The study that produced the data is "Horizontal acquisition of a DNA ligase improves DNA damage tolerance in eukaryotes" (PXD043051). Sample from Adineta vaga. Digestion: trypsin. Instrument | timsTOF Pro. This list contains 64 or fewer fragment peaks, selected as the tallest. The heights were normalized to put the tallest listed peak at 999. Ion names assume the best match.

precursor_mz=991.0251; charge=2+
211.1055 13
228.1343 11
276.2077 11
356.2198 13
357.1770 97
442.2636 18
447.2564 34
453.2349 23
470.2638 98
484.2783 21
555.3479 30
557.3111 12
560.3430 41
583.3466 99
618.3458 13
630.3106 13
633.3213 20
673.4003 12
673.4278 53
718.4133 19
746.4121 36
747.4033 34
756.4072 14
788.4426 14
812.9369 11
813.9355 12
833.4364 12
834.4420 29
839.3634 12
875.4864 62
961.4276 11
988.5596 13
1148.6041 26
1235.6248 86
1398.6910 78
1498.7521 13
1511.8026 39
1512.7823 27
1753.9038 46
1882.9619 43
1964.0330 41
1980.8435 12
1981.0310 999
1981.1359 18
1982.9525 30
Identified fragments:
447.26	y4
560.34	y5 +L
673.43	y6 +I
788.44	y7 +D
875.49	y8 +S
988.56	y9 +I
1148.60	y10 +C(+57.02)
1235.62	y11 +S
1398.69	y12 +Y
1511.80	y13 +I
756.41	y13++
812.94	y14++ +I
1753.90	y15 +E
228.13	b2 +VQ
357.18	b3 +E
470.26	b4 +I
583.35	b5 +I
746.41	b6 +Y
833.44	b7 +S
211.11	b2-NH3
453.23	b4-NH3
442.26	a4
555.35	a5
718.41	a6
1981.03	prec
356.22	EII internal
484.28	QEII internal
Leading candidate: VQEIIYSC(+57.02)ISDILGDKK
Match confidence: 99%
Molecular formula: C87H145N21O29S
Intensity explained: 85%
Bond coverage: 12 of 16
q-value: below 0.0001
Protein match: Uncharacterized protein (BJG266_LOCUS34820, A0A816AGF8)
Residues: 31-47
Precursor neutral mass: 1980.036 Da
Residues the ladder does not order: V1-Q2, G14-K17